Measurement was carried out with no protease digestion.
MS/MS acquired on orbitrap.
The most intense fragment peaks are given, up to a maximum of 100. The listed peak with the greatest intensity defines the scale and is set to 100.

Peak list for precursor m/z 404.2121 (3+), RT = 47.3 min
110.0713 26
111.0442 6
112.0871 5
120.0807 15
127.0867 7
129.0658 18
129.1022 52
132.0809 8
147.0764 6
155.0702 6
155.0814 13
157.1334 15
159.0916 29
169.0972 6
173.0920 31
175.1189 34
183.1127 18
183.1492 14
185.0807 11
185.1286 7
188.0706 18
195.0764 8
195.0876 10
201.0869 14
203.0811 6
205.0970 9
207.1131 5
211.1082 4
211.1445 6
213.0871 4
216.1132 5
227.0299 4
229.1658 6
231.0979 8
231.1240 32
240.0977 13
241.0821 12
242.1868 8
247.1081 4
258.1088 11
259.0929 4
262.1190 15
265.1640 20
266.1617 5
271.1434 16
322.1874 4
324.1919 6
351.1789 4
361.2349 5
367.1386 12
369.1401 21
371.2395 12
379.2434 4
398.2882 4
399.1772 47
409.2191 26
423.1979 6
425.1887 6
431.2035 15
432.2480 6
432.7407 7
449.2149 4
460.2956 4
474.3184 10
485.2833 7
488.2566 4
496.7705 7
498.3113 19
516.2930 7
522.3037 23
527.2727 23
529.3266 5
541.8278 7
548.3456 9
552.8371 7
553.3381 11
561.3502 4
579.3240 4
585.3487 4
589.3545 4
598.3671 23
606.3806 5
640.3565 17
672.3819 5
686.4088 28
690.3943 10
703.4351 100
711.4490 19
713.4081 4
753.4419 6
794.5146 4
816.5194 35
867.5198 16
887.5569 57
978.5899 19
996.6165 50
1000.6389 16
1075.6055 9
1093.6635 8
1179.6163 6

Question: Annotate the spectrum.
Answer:
205.0970 y1
262.1190 y2
399.1772 y3
527.2727 y4
640.3565 y5
753.4419 y6
201.0869 b2
432.7407 y7-NH3^2+
496.7705 y8-H2O^2+
173.0920 a2
110.0713 imm H
159.0916 imm W

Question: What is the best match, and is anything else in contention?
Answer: AEEQLLKHGW
Probability correct: 99%

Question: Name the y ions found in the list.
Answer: y1, y2, y3, y4, y5 and y6.

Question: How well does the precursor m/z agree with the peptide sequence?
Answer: Calculated m/z 404.2120 implies an error of +0.2 ppm.